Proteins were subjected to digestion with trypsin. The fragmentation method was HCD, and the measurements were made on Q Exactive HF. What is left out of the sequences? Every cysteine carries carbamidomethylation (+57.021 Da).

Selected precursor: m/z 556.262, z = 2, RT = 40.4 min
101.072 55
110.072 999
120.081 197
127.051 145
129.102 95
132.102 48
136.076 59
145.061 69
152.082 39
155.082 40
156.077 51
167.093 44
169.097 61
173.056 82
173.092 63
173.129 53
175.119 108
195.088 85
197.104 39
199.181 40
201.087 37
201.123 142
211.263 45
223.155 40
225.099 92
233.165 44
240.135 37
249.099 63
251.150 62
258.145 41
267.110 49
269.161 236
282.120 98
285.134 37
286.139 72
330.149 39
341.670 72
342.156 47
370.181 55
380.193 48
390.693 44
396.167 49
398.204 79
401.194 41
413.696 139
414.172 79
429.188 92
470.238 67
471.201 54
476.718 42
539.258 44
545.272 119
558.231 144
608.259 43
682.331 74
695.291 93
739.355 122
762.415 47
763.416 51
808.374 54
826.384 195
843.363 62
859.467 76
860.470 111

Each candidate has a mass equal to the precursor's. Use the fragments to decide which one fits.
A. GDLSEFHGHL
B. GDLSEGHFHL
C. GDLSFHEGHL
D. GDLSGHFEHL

D, i.e. GDLSGHFEHL. Ion types: b and y; matched: 10 for A, 10 for B, 10 for C and 14 for D.

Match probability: 0.99
Ions assigned:
132.102,y1
269.161,y2
398.204,y3
545.272,y4
682.331,y5
341.670,y5++
739.355,y6
370.181,y6++
826.384,y7
413.696,y7++
470.238,y8++
173.056,b2
286.139,b3
843.363,b8
251.150,y2-H2O
380.193,y3-H2O
808.374,y7-H2O
145.061,a2
258.145,a3
167.093,int GH-CO
173.129,int LS-CO
195.088,int GH
201.123,int LS
249.099,int EH-H2O
267.110,int EH
282.120,int SGH
285.134,int HF
342.156,int GHF
429.188,int SGHF
471.201,int GHFE
110.072,immonium H
120.081,immonium F